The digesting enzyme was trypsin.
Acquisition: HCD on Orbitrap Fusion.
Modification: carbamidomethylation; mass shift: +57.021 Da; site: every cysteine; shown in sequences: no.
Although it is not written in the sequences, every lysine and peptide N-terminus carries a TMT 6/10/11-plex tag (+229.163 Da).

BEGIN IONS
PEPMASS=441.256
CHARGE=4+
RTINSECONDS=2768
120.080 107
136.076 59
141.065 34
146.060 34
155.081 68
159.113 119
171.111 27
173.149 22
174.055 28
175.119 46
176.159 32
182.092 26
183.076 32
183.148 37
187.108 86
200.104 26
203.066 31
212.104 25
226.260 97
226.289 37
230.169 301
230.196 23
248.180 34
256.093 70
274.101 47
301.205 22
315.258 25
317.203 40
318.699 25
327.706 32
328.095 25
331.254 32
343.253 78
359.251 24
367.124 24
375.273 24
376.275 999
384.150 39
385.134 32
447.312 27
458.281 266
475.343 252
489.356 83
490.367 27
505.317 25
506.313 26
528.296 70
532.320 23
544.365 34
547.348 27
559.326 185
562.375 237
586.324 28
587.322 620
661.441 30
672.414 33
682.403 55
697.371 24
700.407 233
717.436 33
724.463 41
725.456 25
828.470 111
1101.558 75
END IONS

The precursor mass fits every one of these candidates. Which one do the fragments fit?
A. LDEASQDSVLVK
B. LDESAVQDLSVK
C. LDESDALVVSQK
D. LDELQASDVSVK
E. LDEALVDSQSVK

Answer: D (LDELQASDVSVK). Count of matched b and y ions: 5 for A, 6 for B, 4 for C, 10 for D and 6 for E.

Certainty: very high, 99%
Peak annotations:
159.113  VS-CO internal
187.108  VS internal
200.104  QA internal
203.066  SD internal
230.169  intact tag
256.093  ASD-H2O internal
274.101  ASD internal
315.258  a1
343.253  b1
359.251  y1-NH3
376.275  y1
458.281  b2
475.343  y2
544.365  y3-H2O
559.326  a3
562.375  y3
587.322  b3
661.441  y4
672.414  a4
700.407  b4
828.470  b5
1101.558  b8